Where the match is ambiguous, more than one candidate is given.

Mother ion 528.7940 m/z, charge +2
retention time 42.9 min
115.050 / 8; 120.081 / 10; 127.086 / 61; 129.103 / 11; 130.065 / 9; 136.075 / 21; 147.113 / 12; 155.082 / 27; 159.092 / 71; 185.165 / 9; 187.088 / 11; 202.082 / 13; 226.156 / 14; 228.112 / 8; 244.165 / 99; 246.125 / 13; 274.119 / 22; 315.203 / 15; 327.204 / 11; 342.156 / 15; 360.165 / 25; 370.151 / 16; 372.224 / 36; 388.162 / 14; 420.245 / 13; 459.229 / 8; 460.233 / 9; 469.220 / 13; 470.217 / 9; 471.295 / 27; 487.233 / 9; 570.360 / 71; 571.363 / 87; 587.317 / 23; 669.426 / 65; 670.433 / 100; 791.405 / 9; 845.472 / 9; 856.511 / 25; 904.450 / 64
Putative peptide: GGSWVVVGAPK
Confidence in the match: 99%
Other contenders: nothing close
Modifications: none
Calculated monoisotopic mass: 1055.5764 Da
Cleavages seen: 9 of 10
Measured neutral mass: 1055.573 Da
Termini: one end was not made by the enzyme
Peak identities: 115.05 b2 | 129.10 y1-H2O | 147.11 y1 | 159.09 imm W | 202.08 b3 | 226.16 y2-H2O | 244.17 y2 | 246.13 internal SW-CO | 274.12 internal SW | 315.20 y3 | 327.20 internal VVGA | 360.17 a4 | 370.15 b4-H2O | 372.22 y4 | 388.16 b4 | 469.22 b5-H2O | 471.30 y5 | 487.23 b5 | 570.36 y6 | 669.43 y7

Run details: The sample derives from Rattus norvegicus. Recorded for this sample: material: decellularized polycaprolactone fiber reinforced biotube. The proteins underwent trypsin digestion. Instrument: Orbitrap Fusion; fragmentation: HCD.